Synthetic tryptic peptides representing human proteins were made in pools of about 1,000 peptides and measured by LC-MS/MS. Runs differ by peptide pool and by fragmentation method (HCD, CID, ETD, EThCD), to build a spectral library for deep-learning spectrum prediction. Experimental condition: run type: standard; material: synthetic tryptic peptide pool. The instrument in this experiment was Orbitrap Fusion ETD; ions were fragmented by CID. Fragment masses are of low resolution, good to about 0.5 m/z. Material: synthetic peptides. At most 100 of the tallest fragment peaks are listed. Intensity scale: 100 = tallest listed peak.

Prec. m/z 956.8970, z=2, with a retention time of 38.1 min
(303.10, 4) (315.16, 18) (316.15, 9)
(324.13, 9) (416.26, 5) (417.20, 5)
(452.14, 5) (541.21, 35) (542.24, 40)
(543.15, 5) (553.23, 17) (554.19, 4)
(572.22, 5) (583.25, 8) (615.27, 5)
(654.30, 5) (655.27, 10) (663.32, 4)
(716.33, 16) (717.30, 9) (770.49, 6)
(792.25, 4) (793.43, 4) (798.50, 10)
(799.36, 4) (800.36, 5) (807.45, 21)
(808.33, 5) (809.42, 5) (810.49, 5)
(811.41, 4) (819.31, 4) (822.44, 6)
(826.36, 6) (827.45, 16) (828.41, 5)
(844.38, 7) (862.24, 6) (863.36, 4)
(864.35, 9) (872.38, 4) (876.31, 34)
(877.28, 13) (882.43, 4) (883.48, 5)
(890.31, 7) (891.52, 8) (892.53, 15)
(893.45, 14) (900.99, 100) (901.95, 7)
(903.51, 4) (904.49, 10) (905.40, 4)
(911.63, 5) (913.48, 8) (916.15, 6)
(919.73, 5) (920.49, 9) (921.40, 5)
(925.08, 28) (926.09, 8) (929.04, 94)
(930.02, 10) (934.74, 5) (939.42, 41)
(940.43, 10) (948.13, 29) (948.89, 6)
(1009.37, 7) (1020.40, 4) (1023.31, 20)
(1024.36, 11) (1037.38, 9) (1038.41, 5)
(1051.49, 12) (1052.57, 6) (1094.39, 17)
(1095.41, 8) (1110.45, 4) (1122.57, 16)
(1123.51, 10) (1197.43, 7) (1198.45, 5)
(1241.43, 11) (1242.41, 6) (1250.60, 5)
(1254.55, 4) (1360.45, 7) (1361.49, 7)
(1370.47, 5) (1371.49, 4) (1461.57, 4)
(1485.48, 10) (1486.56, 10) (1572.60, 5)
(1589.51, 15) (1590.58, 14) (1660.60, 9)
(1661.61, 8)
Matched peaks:
324.13: y3 +APH
452.14: y4 +Q
553.23: y5 +T
716.33: y6 +Y
876.31: y7 +C[Carbamidomethyl]
1023.31: y8 +F
1094.39: y9 +A
1241.43: y10 +M[Oxidation]
1370.47: y11 +E
1485.48: y12 +D
807.45: y13²⁺ +Q
543.15: b4
819.31: b6 +EM[Oxidation]
890.31: b7 +A
1037.38: b8 +F
1197.43: b9 +C[Carbamidomethyl]
1360.45: b10 +Y
1461.57: b11 +T
1589.51: b12 +Q
1660.60: b13 +A
654.30: b5-H2O
655.27: b5-NH3
872.38: b7-H2O
1020.40: b8-NH3
1572.60: b12-NH3
1009.37: a8
948.13: precursor-H2O²⁺
554.19: y5+i
717.30: y6+i
877.28: y7+i
1024.36: y8+i
1038.41: b8+i
1095.41: y9+i
1198.45: b9+i
1242.41: y10+i
1361.49: b10+i
1371.49: y11+i
1486.56: y12+i
1590.58: b12+i
1661.61: b13+i
Best match: WLQDEM[Oxidation]AFC[Carbamidomethyl]YTQAPH
Conf.: 90%
Mods: oxidation on M6 and carbamidomethylation on C9
Molecular formula: C85H117N21O26S2
Monoisotopic mass: 1911.7920 Da
Intensity explained: 36%
Bonds covered: 12 of 14
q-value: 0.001
Observed mass: 1911.779 Da
Termini: one end was not made by the enzyme